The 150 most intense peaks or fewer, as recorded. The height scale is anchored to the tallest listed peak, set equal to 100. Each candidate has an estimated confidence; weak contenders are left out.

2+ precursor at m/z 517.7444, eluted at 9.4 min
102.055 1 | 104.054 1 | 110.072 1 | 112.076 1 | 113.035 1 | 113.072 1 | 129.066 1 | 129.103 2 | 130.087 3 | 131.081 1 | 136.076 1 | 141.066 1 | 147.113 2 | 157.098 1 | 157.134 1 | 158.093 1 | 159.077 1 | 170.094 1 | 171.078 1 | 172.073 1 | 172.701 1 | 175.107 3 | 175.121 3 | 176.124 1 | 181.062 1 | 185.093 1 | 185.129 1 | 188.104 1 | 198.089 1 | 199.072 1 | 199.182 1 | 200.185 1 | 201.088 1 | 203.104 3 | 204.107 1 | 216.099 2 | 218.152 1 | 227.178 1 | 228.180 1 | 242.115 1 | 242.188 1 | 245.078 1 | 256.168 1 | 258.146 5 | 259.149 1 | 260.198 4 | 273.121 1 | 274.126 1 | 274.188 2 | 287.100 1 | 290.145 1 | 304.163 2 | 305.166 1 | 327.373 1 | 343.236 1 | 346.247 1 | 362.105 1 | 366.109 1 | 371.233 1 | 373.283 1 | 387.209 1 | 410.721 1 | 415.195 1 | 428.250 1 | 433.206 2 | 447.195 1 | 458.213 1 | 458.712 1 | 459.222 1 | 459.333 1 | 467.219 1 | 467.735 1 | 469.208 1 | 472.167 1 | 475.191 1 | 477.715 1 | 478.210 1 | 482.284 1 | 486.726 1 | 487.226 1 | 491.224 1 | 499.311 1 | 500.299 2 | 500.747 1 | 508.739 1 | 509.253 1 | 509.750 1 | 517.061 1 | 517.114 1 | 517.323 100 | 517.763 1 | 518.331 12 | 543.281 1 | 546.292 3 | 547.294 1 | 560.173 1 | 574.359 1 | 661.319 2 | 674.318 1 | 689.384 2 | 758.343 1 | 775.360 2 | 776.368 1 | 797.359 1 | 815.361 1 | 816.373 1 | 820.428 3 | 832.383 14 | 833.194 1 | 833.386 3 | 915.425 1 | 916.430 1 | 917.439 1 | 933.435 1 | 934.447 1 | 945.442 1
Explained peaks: 175.121 y1, 304.163 y2, 433.206 y3, 546.292 y4, 661.319 y5, 775.360 y6, 832.383 y7, 933.435 y8, 467.219 y8 2+, 203.104 b2, 158.093 y1-NH3, 415.195 y3-H2O, 815.361 y7-NH3, 915.425 y8-H2O, 458.213 y8-H2O 2+, 185.093 b2-H2O, 242.115 b3-H2O, 472.167 b5-NH3, 175.107 a2, 508.739 prec-H2O 2+, 131.081 internal-TG-CO, 141.066 internal-TG-H2O, 159.077 internal-TG, 172.073 internal-GN, 273.121 internal-TGN, 287.100 internal-GND, 102.055 E immonium, 204.107 b2 isotope, 305.166 y2 isotope, 547.294 y4 isotope, 776.368 y6 isotope, 833.386 y7 isotope
Call: TTGNDLEER
Estimated probability: 99%
Modified residues: none
Formula: C40H67N13O19
Theoretical neutral mass: 1033.4676 Da
Precursor error: +6.4 ppm
Explained intensity: 22%
Cleavages seen: 8 of 8
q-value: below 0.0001
Source protein: 3-dehydroquinate synthase (aroB', Q6M1B0)
Protein's organism: Methanococcus maripaludis
Residues whose order the peaks leave open: none
Probably co-isolated: TNMDDIKAK, charge 2, m/z 518.27; its peaks: 147.113 y1, 216.099 b2, 218.152 y2, 346.247 y3, 459.333 y4, 574.359 y5, 689.384 y6, 820.428 y7

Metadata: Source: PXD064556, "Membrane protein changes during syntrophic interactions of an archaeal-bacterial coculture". Species in the dataset: Nitratidesulfovibrio vulgaris str. Hildenborough and Methanococcus maripaludis S2. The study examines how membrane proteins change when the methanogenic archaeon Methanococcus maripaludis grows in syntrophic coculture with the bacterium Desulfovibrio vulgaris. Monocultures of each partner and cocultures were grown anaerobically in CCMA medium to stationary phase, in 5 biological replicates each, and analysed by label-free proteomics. Experimental condition: material: whole cells; medium: CCMA medium, anaerobic, 37 °C; time: stationary phase. The digesting enzyme was trypsin. The instrument was Orbitrap Exploris 480, and the fragmentation method was HCD.